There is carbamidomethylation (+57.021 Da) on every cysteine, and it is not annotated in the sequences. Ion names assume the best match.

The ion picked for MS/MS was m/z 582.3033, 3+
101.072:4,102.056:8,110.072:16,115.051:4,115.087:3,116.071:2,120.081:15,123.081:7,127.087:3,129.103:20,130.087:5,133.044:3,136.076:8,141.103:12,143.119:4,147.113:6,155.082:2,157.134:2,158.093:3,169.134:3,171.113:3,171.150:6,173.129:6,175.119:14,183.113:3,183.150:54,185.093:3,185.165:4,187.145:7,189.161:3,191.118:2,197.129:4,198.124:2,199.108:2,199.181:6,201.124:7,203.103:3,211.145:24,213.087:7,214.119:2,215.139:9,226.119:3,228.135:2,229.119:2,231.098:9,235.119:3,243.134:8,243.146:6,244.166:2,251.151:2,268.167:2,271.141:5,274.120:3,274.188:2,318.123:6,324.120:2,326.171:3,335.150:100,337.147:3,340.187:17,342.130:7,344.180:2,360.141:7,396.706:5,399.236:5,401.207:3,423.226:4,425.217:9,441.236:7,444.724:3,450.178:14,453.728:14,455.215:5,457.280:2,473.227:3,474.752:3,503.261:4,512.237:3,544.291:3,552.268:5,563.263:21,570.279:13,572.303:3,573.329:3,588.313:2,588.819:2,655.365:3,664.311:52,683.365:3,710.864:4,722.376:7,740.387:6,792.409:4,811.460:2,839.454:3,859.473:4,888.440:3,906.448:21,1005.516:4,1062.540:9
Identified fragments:
  102.056 immonium E
  133.044 immonium C(cam)
  143.119 int LG-CO
  158.093 y1-NH3
  171.113 int LG
  175.119 y1
  183.150 a2
  187.145 int TL-CO
  197.129 int TL-H2O
  201.124 int LD-CO
  203.103 int ET-CO
  211.145 b2
  213.087 int ET-H2O
  215.139 int TL
  229.119 int LD
  231.098 int ET
  243.134 int LE
  318.123 y2-NH3
  326.171 int LET-H2O
  335.150 y2
  340.187 b3
  342.130 int ETE-H2O
  344.180 int LET
  360.141 int ETE
  399.236 int GVK[GG]
  401.207 int TELG
  423.226 b4-H2O
  441.236 b4
  444.724 y6-H2O²⁺
  450.178 y3
  453.728 y6²⁺
  457.280 int K[GG]TL
  473.227 int LETE
  503.261 y7²⁺
  552.268 b5-H2O
  563.263 y4
  570.279 b5
  572.303 int K[GG]TLD
  588.313 y9²⁺
  588.819 y9²⁺ M+1
  655.365 a6
  664.311 y5
  683.365 b6
  722.376 b7-H2O
  740.387 b7
  811.460 a8
  839.454 b8
  888.440 y6-H2O
  906.448 y6
  1005.516 y7
  1062.540 y8
Candidate: PLETELGVK[GG]TLDCR
Confidence: 99%
Competing matches: none found
Modifications: a diglycine remnant of ubiquitin on K9
Formula: C73H125N21O26S
Calculated monoisotopic mass: 1743.8825 Da
Intensity explained: 70%
Bonds covered: 12 of 13
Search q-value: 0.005
Organism: Homo sapiens
Termini: one end was not made by the enzyme
Residues the ladder does not order: P1-L2

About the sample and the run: Biological source: Homo sapiens. The sample: strain: U2OS; material: cells; treatment: MG132 (proteasome inhibitor); dose: 10 µM; time: 4 h; medium: DMEM with 10% fetal bovine serum; extract: diGly (K-ε-GG) antibody enrichment; fraction: pool P1. The peptides come from proteins digested with trypsin. Fragmentation by HCD; spectra measured on Q Exactive.